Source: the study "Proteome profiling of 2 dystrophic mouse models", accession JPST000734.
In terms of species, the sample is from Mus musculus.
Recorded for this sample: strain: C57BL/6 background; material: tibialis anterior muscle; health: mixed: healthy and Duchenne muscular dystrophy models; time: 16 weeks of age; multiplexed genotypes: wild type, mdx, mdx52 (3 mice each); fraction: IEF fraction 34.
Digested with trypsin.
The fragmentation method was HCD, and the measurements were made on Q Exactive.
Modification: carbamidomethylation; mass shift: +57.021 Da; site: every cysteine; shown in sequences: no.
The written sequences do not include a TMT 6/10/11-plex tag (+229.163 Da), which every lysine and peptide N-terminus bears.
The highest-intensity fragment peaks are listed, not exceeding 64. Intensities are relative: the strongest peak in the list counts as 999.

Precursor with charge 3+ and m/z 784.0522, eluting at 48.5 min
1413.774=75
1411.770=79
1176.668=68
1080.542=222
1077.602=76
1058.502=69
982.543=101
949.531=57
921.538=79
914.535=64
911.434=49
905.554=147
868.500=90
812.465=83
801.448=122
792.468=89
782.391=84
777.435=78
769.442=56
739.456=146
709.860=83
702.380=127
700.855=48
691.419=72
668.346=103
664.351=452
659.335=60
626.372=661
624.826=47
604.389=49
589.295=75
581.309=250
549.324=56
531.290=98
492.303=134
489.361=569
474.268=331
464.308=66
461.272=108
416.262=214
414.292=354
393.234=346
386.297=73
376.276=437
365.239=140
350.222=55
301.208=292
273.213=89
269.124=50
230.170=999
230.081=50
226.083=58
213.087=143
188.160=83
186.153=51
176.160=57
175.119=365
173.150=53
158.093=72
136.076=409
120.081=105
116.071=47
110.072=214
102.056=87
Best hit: ALPDIENYM(ox)FENHDQLR - 0.99
Modified residues: oxidation on M9 | Chemical formula: C100[13C]4H157N26[15N]O33S | Precursor error: +3.6 ppm | Cleavages seen: 13 of 16 | Measured neutral mass: 2349.135 Da | Residues the ladder does not order: P3-D4, Y8-M9, Q15-L16
Annotated peaks: 102.06 immonium E | 110.07 immonium H | 120.08 immonium F | 136.08 immonium Y | 158.09 y(1)-17 | 175.12 y(1) | 230.17 whole tag | 273.21 a(1) | 301.21 b(1) | 386.30 a(2) | 414.29 b(2) | 416.26 y(3) | 531.29 y(4) | 626.37 b(4) | 668.35 y(5) | 739.46 b(5) | 782.39 y(6) | 868.50 b(6) | 911.43 y(7) | 982.54 b(7) | 1058.50 y(8)
Apparently also in the isolation window: IRAESYPDSSTLVIDVAER (3+), giving 474.27 y(4) | 589.30 y(5) | 702.38 y(6) | 801.45 y(7) | 914.54 y(8) | 949.53 b(6)